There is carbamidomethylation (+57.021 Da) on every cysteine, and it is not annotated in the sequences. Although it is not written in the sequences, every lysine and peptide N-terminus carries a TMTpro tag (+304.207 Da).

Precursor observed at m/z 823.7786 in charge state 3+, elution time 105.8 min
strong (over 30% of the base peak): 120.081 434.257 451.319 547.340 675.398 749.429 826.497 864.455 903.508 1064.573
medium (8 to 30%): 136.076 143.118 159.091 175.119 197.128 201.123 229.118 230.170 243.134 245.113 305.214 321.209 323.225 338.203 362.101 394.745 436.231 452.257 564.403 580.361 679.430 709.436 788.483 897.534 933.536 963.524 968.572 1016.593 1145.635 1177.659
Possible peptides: {"EIQLDLEM[Oxidation]ITVN[Deamidated]TVINFR": "99%"}
PTMs: oxidation on M8 and deamidation on N12
Formula: C103[13C]7H182N24[15N]2O35S
Monoisotopic mass: 2468.3157 Da
Mass error: -0.7 ppm
Cleavages seen: 14 of 17
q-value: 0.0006
Organism: Homo sapiens
Residues whose order the peaks leave open: T13-I15, N16-F17
Peak labels: 175.119 y1 | 436.231 y3 | 749.429 y6 | 864.455 y7 | 963.524 y8 | 1064.573 y9 | 1177.659 y10 | 434.257 b1 | 547.340 b2 | 675.398 b3 | 788.483 b4 | 903.508 b5 | 1016.593 b6 | 1145.635 b7 | 201.123 int TV | 229.118 int LD | 243.134 int LE | 120.081 immonium F | 305.214 cleaved tag

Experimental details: Sample: Homo sapiens. The peptides come from proteins digested with trypsin. Fragmentation by HCD; spectra measured on Orbitrap Exploris 480.